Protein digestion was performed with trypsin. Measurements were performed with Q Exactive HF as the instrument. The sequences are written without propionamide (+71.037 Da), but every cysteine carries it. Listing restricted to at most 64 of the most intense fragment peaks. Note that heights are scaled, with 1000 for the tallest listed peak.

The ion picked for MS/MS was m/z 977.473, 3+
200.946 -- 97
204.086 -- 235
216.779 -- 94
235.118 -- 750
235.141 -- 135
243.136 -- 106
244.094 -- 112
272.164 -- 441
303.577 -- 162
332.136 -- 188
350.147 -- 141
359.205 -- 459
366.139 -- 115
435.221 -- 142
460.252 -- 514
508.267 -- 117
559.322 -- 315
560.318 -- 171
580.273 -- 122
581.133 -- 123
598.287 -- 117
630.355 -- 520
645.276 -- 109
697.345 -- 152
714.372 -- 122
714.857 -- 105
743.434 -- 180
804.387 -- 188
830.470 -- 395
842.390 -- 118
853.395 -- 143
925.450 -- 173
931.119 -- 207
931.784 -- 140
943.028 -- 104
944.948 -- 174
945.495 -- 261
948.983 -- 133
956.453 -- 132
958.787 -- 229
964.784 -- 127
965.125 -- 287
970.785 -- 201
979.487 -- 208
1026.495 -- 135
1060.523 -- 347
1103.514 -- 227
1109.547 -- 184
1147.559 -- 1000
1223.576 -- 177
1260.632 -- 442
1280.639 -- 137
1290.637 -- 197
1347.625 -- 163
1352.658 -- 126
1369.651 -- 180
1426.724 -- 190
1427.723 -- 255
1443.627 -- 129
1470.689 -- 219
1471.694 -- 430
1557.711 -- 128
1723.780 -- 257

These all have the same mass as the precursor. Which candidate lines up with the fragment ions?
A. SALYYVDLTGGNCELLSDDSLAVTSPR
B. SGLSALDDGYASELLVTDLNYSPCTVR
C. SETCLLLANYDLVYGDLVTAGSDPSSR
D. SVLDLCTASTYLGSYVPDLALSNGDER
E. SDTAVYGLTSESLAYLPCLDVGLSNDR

Answer: A (SALYYVDLTGGNCELLSDDSLAVTSPR). Matched b and y ions per candidate: 17 for A, 0 for B, 0 for C, 0 for D and 1 for E.

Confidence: 99%
Annotated peaks:
y3	359.205
y4	460.252
y5	559.322
y6	630.355
y7	743.434
y8	830.470
y9	945.495
y10	1060.523
y11	1147.559
y12	1260.632
b3	272.164
b4	435.221
b5	598.287
b6	697.345
b8	925.450
b9	1026.495
b14	1557.711
b5-H2O	580.273